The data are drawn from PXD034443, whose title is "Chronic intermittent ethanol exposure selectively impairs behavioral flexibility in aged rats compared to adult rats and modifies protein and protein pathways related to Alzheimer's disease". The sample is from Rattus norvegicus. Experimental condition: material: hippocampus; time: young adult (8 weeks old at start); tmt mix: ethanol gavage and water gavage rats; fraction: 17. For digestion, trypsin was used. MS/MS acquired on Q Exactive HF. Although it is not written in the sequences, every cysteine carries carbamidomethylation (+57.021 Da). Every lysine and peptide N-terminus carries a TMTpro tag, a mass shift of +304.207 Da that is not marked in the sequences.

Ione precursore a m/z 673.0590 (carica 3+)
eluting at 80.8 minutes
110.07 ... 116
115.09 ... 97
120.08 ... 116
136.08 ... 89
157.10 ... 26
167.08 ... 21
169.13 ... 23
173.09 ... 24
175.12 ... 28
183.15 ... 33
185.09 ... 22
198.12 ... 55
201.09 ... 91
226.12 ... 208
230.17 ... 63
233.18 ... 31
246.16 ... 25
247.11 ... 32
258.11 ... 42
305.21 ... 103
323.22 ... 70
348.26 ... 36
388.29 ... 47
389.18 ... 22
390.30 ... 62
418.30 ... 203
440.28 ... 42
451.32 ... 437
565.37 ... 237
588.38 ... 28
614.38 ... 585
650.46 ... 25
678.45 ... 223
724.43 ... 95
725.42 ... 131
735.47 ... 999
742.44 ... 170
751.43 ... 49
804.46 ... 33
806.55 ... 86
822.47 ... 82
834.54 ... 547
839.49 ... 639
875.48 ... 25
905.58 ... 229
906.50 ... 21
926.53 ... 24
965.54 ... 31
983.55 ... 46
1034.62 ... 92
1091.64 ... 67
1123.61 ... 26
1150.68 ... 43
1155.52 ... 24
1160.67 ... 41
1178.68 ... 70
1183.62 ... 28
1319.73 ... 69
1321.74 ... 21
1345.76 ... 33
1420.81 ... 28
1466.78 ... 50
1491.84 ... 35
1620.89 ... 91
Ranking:
- IFLGVAEGSPQYK, 0.99
Precursor error: +0.5 ppm | Matched intensity: 84% | Cleavages seen: 12 of 12 | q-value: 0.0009 | Precursor neutral mass: 2016.155 Da | Cleavage: one end was not made by the enzyme
Fragment ions: y1 +K 451.32 | y2 +Y 614.38 | y3 +Q 742.44 | y4 +P 839.49 | y5 +S 926.53 | y6 +G 983.55 | y8 +AE 1183.62 | b1 +I 418.30 | b2 +F 565.37 | b3 +L 678.45 | b4 +G 735.47 | b5 +V 834.54 | b6 +A 905.58 | b7 +E 1034.62 | b8 +G 1091.64 | b9 +S 1178.68 | y3-H2O 724.43 | y3-NH3 725.42 | y4-NH3 822.47 | y6-H2O 965.54 | b9-H2O 1160.67 | a1 390.30 | a3 650.46 | a5 806.55 | a9 1150.68 | internal-GV 157.10 | internal-SP-H2O 167.08 | internal-AE-CO 173.09 | internal-SP 185.09 | internal-PQ-CO 198.12 | internal-AE 201.09 | internal-PQ 226.12 | internal-AEG 258.11 | internal-PQY 389.18 | immonium F 120.08 | immonium Y 136.08 | intact tag 305.21